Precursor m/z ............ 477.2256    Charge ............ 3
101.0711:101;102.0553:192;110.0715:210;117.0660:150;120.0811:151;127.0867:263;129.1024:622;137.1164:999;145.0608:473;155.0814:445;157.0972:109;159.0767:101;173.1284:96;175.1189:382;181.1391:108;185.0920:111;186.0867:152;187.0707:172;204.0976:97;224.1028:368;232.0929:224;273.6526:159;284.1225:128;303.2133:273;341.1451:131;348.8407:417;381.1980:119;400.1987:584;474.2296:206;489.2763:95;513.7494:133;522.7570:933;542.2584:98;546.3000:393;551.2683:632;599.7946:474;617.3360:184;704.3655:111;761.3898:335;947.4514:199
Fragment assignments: imm. E (102.0553) | a2 (117.0660) | int(PG-CO) (127.0867) | b2 (145.0608) | int(PG) (155.0814) | int(SP-CO) (157.0972) | int(SA) (159.0767) | y1 (175.1189) | int(SP) (185.0920) | int(AGG) (186.0867) | int(GE) (187.0707) | a3 (204.0976) | b3 (232.0929) | y5^2 (273.6526) | int(PGE) (284.1225) | y2 (303.2133) | int(GPGE) (341.1451) | y8^2 (381.1980) | y13^3 (400.1987) | y10^2 (474.2296) | y4 (489.2763) | y11-H2O^2 (513.7494) | y11^2 (522.7570) | y12-H2O^2 (542.2584) | y5 (546.3000) | y12^2 (551.2683) | y13^2 (599.7946) | y6 (617.3360) | y7 (704.3655) | y8 (761.3898) | y10 (947.4514)
First choice: SGSPGPGEGSAGGEKR
Assignment confidence: 0.90
Modified residues: none | Explained intensity: 72% | Residues whose order the peaks leave open: S1-G2, G7-E8, G13-E14

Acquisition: This one is from Homo sapiens. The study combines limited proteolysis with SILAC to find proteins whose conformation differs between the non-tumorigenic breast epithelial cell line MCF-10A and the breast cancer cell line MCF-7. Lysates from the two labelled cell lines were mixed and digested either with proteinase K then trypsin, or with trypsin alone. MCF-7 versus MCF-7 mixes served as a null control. Sample conditions: strain: MCF-7; material: cell lysate; method: SILAC, Q Exactive; silac pair: MCF-7 vs MCF-7 control. Peptides were fragmented with HCD.